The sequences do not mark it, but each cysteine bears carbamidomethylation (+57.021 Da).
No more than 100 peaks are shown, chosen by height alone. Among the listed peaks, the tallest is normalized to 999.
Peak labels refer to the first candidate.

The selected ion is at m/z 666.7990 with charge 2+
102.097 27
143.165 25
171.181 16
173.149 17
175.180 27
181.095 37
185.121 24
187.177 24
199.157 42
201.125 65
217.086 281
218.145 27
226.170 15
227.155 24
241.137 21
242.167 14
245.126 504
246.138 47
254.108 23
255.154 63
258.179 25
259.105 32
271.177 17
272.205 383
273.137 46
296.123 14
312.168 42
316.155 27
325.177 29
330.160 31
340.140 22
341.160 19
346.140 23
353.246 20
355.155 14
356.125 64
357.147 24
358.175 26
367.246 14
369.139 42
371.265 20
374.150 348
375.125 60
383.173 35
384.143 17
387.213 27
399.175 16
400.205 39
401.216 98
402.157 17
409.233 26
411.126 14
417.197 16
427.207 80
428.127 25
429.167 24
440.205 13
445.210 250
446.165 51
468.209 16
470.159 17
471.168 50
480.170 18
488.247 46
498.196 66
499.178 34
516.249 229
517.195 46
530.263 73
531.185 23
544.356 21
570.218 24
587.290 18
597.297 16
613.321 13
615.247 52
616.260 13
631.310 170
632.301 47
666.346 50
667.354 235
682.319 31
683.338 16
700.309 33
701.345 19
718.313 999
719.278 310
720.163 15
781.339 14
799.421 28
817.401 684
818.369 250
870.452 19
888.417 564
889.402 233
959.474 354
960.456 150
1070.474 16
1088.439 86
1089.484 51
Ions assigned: {"401.22": "y3 +EPR", "530.26": "y4 +E", "631.31": "y5 +T", "817.40": "y7 +VS", "959.47": "y9 +AA", "400.21": "y7-H2O^2", "870.45": "y8-H2O", "217.09": "a2", "417.20": "int. VSTE"}
Shortlist:
1. DEEAAVSTEEPR - 0.90
Mods: none; Elemental formula: C53H85N15O25; Precursor error: -0.5 ppm; Intensity explained: 20%; Measured neutral mass: 1331.583 Da; Residues whose order the peaks leave open: D1-E3, V6-S7, E10-R12

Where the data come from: Sample details: run type: standard. Method used for fragmentation: HCD. Source: synthetic peptides.